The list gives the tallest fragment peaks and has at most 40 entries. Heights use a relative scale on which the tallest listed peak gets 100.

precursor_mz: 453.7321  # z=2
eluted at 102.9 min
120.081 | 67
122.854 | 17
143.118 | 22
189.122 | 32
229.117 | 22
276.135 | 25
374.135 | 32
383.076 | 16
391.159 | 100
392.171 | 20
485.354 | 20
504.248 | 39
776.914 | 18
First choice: FQDLVDAV
Chance of being right: 0.95
Alternatives: none
Modified residues: none | Formula: C41H63N9O14 | Theoretical neutral mass: 905.4494 Da | Bonds covered: 4 of 7 | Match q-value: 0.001 | Species: Homo sapiens | Residues whose order the peaks leave open: F1-Q2, V5-D6, A7-V8
Interpreted peaks:
120.081 | 67 <immonium F>
122.854 | 17 <unassigned>
143.118 | 22 <unassigned>
189.122 | 32 <y2>
229.117 | 22 <internal DL>
276.135 | 25 <b2>
374.135 | 32 <b3-NH3>
383.076 | 16 <unassigned>
391.159 | 100 <b3>
392.171 | 20 <unassigned>
485.354 | 20 <unassigned>
504.248 | 39 <b4>
776.914 | 18 <unassigned>

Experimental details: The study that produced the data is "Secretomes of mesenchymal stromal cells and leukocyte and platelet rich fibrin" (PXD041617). The sample originates from Homo sapiens. Conditions of this sample: material: L-PRF conditioned medium; extract: conditioned medium, 3 kDa ultrafiltration. Digestion of the proteins employed trypsin. Instrument = LTQ Orbitrap Elite; fragmentation = HCD.